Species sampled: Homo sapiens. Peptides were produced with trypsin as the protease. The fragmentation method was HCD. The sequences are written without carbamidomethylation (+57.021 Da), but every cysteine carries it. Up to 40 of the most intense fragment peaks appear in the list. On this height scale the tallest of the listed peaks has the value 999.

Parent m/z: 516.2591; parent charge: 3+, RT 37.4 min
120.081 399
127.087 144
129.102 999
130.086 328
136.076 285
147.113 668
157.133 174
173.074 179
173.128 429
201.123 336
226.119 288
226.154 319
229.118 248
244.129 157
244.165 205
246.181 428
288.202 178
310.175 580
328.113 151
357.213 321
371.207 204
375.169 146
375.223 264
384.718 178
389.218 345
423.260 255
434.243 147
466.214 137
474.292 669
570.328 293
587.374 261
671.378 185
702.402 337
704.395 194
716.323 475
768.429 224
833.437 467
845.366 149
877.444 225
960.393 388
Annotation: 147.113 -> y1 +K; 246.181 -> y2 +V; 375.223 -> y3 +E; 474.292 -> y4 +V; 587.374 -> y5 +L; 702.402 -> y6 +N[Deamidated]; 226.154 -> b2 +KP; 389.218 -> b3 +Y; 716.323 -> b6 +PDD; 845.366 -> b7 +E; 960.393 -> b8 +N[Deamidated]; 129.102 -> y1-H2O; 130.086 -> y1-NH3; 357.213 -> y3-H2O; 371.207 -> b3-H2O; 201.123 -> internal N[Deamidated]L-CO; 229.118 -> internal N[Deamidated]L; 328.113 -> internal PDD; 136.076 -> imm. Y
Proposed peptide: KPYPDDEN[Deamidated]LVEVK (firm)
PTMs: deamidation on N8; Chemical formula: C69H107N15O25; Calculated monoisotopic mass: 1545.7563 Da; Neutral mass: 1545.755 Da; Order taken from the database: K1-P2, P4-D6